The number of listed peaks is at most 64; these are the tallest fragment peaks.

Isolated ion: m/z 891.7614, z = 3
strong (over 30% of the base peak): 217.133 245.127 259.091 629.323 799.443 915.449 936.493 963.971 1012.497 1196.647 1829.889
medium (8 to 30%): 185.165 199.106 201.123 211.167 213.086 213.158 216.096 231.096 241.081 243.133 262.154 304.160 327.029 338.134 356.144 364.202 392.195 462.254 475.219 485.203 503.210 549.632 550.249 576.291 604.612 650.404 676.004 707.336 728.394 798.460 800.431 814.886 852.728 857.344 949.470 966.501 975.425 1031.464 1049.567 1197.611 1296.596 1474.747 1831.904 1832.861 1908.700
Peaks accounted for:
y2: 304.160
y5: 629.323
y6: 728.394
y7: 799.443
y8: 936.493
y9: 1049.567
y10: 1196.647
y12: 1474.747
y15: 1829.889
y15(2+): 915.449
y16(2+): 963.971
y17(2+): 1012.497
b2: 259.091
b3: 356.144
b4: 503.210
b2-H2O: 241.081
b3-H2O: 338.134
b4-H2O: 485.203
a2: 231.096
a4: 475.219
int PF-CO: 217.133
int PF: 245.127
int PFF: 392.195
int PPPEE: 550.249
Proposed peptides: {"EEPFFPPPEEFMFIHAVPVEER": 0.99}
PTMs: none | Calculated monoisotopic mass: 2672.2621 Da | Matched intensity: 66% | Bond coverage: 14 of 21 | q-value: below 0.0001 | Order not fixed by the main ion series: P8-E10, F11-M12, P18-E20, E21-R22

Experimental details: Taxonomy: Canis lupus familiaris. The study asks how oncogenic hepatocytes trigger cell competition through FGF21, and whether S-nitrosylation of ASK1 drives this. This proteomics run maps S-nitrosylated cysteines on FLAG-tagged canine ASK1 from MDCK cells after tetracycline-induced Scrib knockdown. Peptides were produced with trypsin as the protease. Mass spectrometer used: Q Exactive.